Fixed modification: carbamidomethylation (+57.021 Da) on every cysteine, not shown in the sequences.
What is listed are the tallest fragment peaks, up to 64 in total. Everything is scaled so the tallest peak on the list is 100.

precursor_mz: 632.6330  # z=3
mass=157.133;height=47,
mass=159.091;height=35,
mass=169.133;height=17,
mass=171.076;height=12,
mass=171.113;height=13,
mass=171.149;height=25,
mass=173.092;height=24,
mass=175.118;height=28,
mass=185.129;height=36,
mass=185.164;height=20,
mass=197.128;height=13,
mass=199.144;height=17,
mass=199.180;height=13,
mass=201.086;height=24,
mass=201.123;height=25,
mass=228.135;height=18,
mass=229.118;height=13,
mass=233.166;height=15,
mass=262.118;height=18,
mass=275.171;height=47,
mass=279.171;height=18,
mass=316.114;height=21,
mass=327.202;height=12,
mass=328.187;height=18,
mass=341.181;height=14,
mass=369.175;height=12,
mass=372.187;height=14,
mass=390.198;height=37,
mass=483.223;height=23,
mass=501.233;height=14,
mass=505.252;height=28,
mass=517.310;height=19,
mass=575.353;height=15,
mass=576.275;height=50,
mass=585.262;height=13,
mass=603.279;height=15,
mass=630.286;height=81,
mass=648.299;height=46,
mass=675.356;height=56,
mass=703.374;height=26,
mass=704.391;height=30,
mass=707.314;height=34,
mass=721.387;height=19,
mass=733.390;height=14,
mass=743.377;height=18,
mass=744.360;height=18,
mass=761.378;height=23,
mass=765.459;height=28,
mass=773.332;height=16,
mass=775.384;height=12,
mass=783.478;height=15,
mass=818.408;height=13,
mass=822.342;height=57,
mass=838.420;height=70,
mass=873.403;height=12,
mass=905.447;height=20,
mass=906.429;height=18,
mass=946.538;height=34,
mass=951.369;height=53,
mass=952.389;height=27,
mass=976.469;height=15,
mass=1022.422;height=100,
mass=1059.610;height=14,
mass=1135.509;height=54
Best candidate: ESGLNFIIAEDMWDGAK - 0.99
PTMs: none; Mass error: +0.0 ppm; Explained intensity: 56%; Bond coverage: 10 of 16; Species: Aquifex aeolicus; Precursor neutral mass: 1894.877 Da; Residues the ladder does not order: E1-N5, G15-K17
Ions assigned: 275.17 = y3 +GAK, 390.20 = y4 +D, 576.28 = y5 +W, 707.31 = y6 +M, 822.34 = y7 +D, 951.37 = y8 +E, 1022.42 = y9 +A, 1135.51 = y10 +I, 501.23 = b5, 648.30 = b6 +F, 761.38 = b7 +I, 201.12 = y2-NH3, 372.19 = y4-H2O, 369.18 = b4-H2O, 483.22 = b5-H2O, 630.29 = b6-H2O, 743.38 = b7-H2O, 744.36 = b7-NH3, 733.39 = a7, 157.13 = IA-CO internal, 171.11 = GL internal, 173.09 = AE-CO internal, 185.13 = IA internal, 201.09 = AE internal, 228.14 = LN internal, 262.12 = NF internal, 316.11 = AED internal, 159.09 = Imm-W

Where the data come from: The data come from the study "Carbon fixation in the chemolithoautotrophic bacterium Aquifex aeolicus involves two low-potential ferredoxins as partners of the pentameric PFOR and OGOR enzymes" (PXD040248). The sample derives from Aquifex aeolicus. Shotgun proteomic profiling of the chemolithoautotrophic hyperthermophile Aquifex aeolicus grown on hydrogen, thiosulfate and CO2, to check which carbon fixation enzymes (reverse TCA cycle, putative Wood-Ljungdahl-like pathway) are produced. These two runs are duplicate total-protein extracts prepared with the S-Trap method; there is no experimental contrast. Sample details: strain: VF5; material: cells; medium: SME mineral medium with thiosulfate under H2/CO2; time: late exponential phase; extract: total protein extract (5% SDS), S-Trap digestion. The digestion used trypsin. The mass spectrometer used was Q Exactive, with HCD as the fragmentation method.